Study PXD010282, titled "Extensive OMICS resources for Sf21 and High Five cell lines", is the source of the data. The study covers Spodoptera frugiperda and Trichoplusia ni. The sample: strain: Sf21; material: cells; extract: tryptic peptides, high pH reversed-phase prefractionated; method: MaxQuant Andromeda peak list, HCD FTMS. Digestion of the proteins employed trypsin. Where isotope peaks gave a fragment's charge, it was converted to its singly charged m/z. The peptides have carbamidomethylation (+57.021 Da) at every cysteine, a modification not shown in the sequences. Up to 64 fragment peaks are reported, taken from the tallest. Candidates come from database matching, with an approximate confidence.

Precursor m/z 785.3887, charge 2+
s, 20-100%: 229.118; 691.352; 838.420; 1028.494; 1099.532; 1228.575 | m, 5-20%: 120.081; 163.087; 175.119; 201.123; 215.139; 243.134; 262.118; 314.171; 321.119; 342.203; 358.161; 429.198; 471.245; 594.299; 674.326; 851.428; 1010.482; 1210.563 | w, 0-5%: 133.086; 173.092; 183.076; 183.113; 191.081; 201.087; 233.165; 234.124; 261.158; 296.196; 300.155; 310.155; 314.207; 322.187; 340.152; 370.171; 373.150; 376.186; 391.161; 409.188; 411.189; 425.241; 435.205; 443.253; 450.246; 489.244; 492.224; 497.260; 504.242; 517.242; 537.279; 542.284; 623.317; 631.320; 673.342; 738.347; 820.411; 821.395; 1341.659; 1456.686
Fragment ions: y1 (175.119), y2 (322.187), y4 (450.246), y5 (537.279), y6 (594.299), y7 (691.352), y8 (838.420), y9 (1028.494), y10 (1099.532), y11 (1228.575), y12 (1341.659), y13 (1456.686), b2 (229.118), b3 (342.203), b4 (471.245), b5 (542.284), y7-H2O (673.342), y7-NH3 (674.326), y8-H2O (820.411), y8-NH3 (821.395), y9-H2O (1010.482), y11-H2O (1210.563), a2 (201.123), a3 (314.207), a4 (443.253), internal-EA-CO (173.092), internal-EA-H2O (183.076), internal-EA (201.087), internal-LE-CO (215.139), internal-AW[Trp->Kynurenin]-CO (234.124), internal-LE (243.134), internal-AW[Trp->Kynurenin] (262.118), internal-LEA (314.171), internal-DLE-H2O (340.152), internal-DLE (358.161), internal-PGSGA (370.171), internal-EAW[Trp->Kynurenin]-H2O (373.150), internal-EAW[Trp->Kynurenin] (391.161), internal-AW[Trp->Kynurenin]F (409.188), internal-DLEA (429.198), internal-W[Trp->Kynurenin]FP (435.205), internal-W[Trp->Kynurenin]FPG (492.224), internal-LEAW[Trp->Kynurenin] (504.242), internal-PGSGAF (517.242), immonium F (120.081)
Best candidate: LDLEAW[Trp->Kynurenin]FPGSGAFR, probable
PTMs: oxidation to kynurenine on W6
Formula: C73H104N18O21
Calculated mass: 1568.7623 Da
Cleavages seen: 12 of 13
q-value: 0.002
Measured neutral mass: 1568.763 Da